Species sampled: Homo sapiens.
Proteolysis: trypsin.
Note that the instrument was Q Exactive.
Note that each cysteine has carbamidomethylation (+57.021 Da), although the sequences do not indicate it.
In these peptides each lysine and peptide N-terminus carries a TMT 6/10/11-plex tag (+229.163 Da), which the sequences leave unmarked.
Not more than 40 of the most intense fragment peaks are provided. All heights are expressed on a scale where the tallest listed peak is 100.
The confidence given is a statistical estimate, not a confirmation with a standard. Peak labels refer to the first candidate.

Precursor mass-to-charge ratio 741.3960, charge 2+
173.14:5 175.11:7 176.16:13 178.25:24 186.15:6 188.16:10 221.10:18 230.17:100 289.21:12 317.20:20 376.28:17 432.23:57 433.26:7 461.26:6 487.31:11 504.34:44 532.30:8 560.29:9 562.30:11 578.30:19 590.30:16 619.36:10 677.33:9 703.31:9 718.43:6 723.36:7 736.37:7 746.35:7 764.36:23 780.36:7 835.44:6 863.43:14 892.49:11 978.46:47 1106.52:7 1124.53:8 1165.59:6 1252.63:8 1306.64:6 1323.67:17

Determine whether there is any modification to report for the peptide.
None to report.

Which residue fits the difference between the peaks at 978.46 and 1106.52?
Spacing 128.06 -> glutamine (Q), residue mass 128.06.

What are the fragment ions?
y1+ at 376.28, y2+ at 504.34, y3+ at 619.36, y4+ at 718.43, y6+ at 892.49, y9+ at 1165.59, b1+ at 317.20, b3+ at 461.26, b4+ at 590.30, b5+ at 677.33, b6+ at 764.36, b7+ at 863.43, b8+ at 978.46, b9+ at 1106.52, y2-NH3+ at 487.31, b6-H2O+ at 746.35, a1+ at 289.21, a3+ at 433.26, a4+ at 562.30, a6+ at 736.37, a7+ at 835.44, intact tag at 230.17

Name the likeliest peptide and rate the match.
SGSESSVDQK
How sure: 0.99

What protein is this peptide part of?
Serine/arginine repetitive matrix protein 2 (SRRM2, Q9UQ35), residues 1517 to 1526.

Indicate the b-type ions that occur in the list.
b1, b3, b4, b5, b6, b7, b8 and b9.

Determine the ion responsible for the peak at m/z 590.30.
Ion: b4+. m/z: 590.30. Corresponds to the first 4 residues (SGSE), charge 1+.

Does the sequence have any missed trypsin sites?
None present.